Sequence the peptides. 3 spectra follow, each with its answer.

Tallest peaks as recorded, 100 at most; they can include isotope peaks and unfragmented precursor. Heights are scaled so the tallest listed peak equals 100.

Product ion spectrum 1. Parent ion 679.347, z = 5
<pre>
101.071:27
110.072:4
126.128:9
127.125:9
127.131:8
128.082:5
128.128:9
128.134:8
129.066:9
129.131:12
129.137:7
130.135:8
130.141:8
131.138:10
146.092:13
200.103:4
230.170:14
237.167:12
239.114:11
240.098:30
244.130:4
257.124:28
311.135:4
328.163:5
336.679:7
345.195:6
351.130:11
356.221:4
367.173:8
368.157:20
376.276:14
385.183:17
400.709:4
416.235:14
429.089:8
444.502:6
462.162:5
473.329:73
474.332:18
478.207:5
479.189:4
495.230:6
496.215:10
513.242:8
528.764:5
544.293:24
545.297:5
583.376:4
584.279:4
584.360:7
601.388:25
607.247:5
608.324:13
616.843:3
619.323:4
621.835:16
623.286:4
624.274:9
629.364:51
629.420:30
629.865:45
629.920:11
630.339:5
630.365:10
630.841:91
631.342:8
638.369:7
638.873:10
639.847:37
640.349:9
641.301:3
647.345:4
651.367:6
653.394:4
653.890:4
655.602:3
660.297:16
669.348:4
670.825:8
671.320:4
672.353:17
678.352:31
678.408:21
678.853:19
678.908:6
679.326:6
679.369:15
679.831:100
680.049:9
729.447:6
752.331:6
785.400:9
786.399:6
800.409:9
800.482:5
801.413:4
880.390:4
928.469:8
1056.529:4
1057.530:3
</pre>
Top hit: (tmt)-DAQQQQQQQQQQQQQQQQQAQQPK(tmt)
Probability: 99%
Could also be: none in contention
Modified residues: a TMT 6/10/11-plex tag on the N-terminus and a TMT 6/10/11-plex tag on K24
Formula: C132[13C]8H228N46[15N]2O50
Measured neutral mass: 3391.699 Da
Identified fragments:
101.071 → imm Q
126.128 → reporter ion
127.125 → reporter ion
127.131 → reporter ion
128.128 → reporter ion
128.134 → reporter ion
129.131 → reporter ion
129.137 → reporter ion
130.135 → reporter ion
130.141 → reporter ion
131.138 → reporter ion
230.170 → whole tag
237.167 → y2^2
328.163 → int(AQQ)
345.195 → b1
376.276 → y1
385.183 → int(QQQ)
416.235 → b2
473.329 → y2
474.332 → y2 isotope
513.242 → int(QQQQ)
544.293 → b3
545.297 → b3 isotope
583.376 → y3-18
584.360 → y3-17
601.388 → y3
672.353 → b4
729.447 → y4
800.409 → b5
800.482 → y5
801.413 → b5 isotope
928.469 → b6
1056.529 → b7
1057.530 → b7 isotope

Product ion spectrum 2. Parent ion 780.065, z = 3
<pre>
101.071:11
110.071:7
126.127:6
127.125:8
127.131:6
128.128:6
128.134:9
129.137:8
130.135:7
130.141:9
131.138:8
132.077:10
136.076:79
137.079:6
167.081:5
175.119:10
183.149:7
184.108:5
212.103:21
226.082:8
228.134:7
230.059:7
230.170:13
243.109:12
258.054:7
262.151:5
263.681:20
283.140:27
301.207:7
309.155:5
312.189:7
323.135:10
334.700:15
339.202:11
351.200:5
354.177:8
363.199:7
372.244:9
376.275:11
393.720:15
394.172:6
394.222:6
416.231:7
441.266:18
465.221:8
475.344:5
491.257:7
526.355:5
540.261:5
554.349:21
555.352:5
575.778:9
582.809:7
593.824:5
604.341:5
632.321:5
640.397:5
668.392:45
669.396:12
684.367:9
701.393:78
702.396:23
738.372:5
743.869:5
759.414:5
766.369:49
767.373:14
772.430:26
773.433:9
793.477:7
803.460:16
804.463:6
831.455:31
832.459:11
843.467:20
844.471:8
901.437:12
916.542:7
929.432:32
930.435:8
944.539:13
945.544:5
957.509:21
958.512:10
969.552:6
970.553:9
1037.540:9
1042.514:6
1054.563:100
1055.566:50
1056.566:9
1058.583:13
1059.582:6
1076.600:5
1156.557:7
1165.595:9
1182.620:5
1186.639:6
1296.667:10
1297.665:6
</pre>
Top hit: (tmt)-AAS(ph)LNYLNQPNAAPLQTSR
Probability: 99%
Could also be: none in contention
Modified residues: a TMT 6/10/11-plex tag on the N-terminus and phosphorylation on S3
Formula: C95[13C]4H162N28[15N]O34P
Measured neutral mass: 2337.173 Da
Identified fragments:
101.071 → imm Q
126.127 → reporter ion
127.125 → reporter ion
127.131 → reporter ion
128.128 → reporter ion
128.134 → reporter ion
129.137 → reporter ion
130.135 → reporter ion
130.141 → reporter ion
131.138 → reporter ion
136.076 → imm Y
137.079 → imm Y isotope
175.119 → y1
184.108 → int(PN-28)
212.103 → int(PN)
228.134 → int(LN)
230.170 → whole tag
243.109 → int(NQ)
262.151 → y2
283.140 → int(PNA)
301.207 → b1
339.202 → int(PLQ)
351.200 → y6^2
354.177 → int(PNAA)
363.199 → y3
372.244 → b2
441.266 → b3-98
491.257 → y4
554.349 → b4-98
555.352 → b4-98 isotope
582.809 → y11-18^2
604.341 → y5
668.392 → b5-98
669.396 → b5-98 isotope
684.367 → y6-17
701.393 → y6
702.396 → y6 isotope
738.372 → a5
766.369 → b5
767.373 → b5 isotope
772.430 → y7
773.433 → y7 isotope
831.455 → b6-98
832.459 → b6-98 isotope
843.467 → y8
844.471 → y8 isotope
901.437 → a6
929.432 → b6
930.435 → b6 isotope
944.539 → b7-98
945.544 → b7-98 isotope
957.509 → y9
958.512 → y9 isotope
1037.540 → y10-17
1042.514 → b7
1054.563 → y10
1055.566 → y10 isotope
1056.566 → y10 2nd isotope
1058.583 → b8-98
1059.582 → b8-98 isotope
1156.557 → b8
1165.595 → y11-17
1182.620 → y11
1186.639 → b9-98
1296.667 → y12
1297.665 → y12 isotope

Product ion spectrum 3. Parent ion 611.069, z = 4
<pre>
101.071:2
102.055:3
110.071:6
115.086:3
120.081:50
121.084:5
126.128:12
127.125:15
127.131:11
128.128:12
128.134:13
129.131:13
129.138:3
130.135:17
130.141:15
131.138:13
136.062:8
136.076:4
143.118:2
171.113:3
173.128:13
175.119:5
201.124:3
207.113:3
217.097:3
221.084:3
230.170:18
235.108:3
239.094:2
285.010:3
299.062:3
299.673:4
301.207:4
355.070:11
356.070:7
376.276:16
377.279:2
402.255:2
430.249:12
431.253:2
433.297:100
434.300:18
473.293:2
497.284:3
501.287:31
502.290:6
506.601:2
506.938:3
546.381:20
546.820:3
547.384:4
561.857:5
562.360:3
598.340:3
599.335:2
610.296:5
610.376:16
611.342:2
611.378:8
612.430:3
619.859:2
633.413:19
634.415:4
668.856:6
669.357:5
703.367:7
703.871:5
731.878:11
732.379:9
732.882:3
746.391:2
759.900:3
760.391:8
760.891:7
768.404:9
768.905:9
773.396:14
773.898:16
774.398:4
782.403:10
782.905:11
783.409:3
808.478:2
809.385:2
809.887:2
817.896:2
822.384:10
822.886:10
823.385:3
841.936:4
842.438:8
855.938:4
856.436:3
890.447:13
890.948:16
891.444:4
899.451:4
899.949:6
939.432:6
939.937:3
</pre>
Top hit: (tmt)-AEAPPLQREDS(ph)GTFSLGK(tmt)
Probability: 99%
Could also be: none in contention
Modified residues: a TMT 6/10/11-plex tag on the N-terminus, phosphorylation on S11 and a TMT 6/10/11-plex tag on K18
Formula: C98[13C]8H172N25[15N]2O36P
Measured neutral mass: 2440.247 Da
Identified fragments:
101.071 → imm Q
102.055 → imm E
120.081 → imm F
121.084 → imm F isotope
126.128 → reporter ion
127.125 → reporter ion
127.131 → reporter ion
128.128 → reporter ion
128.134 → reporter ion
129.131 → reporter ion
129.138 → reporter ion
130.135 → reporter ion
130.141 → reporter ion
131.138 → reporter ion
143.118 → int(LG-28)
171.113 → int(LG)
173.128 → int(SL-28)
201.124 → int(SL)
207.113 → int(FS-28)
217.097 → int(FS-18)
230.170 → whole tag
235.108 → int(FS)
301.207 → b1
376.276 → y1
377.279 → y1 isotope
402.255 → a2
430.249 → b2
431.253 → b2 isotope
433.297 → y2
434.300 → y2 isotope
473.293 → a3
501.287 → b3
502.290 → b3 isotope
546.381 → y3
546.820 → b8^2
547.384 → y3 isotope
598.340 → b4
633.413 → y4
634.415 → y4 isotope
668.856 → b10^2
669.357 → b10^2 isotope
703.367 → b11-98^2
703.871 → b11-98^2 isotope
731.878 → b12-98^2
732.379 → b12-98^2 isotope
732.882 → b12-98^2 2nd isotope
768.404 → y12-98^2
768.905 → y12-98^2 isotope
782.403 → b13-98^2
782.905 → b13-98^2 isotope
783.409 → b13-98^2 2nd isotope
808.478 → b6
822.384 → b13-18^2
822.886 → b13-18^2 isotope
823.385 → b13-18^2 2nd isotope
855.938 → b14-98^2
856.436 → b14-98^2 isotope
899.451 → b15-98^2
899.949 → b15-98^2 isotope
939.432 → b15-18^2
939.937 → b15-18^2 isotope

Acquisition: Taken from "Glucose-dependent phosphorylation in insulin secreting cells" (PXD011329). Sampled organism(s): Rattus norvegicus. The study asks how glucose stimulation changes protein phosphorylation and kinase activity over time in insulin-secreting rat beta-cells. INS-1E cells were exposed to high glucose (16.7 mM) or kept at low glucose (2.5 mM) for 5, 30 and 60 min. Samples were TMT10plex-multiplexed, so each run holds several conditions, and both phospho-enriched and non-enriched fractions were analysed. The proteins had been digested by trypsin. Data were collected on LTQ Orbitrap Elite.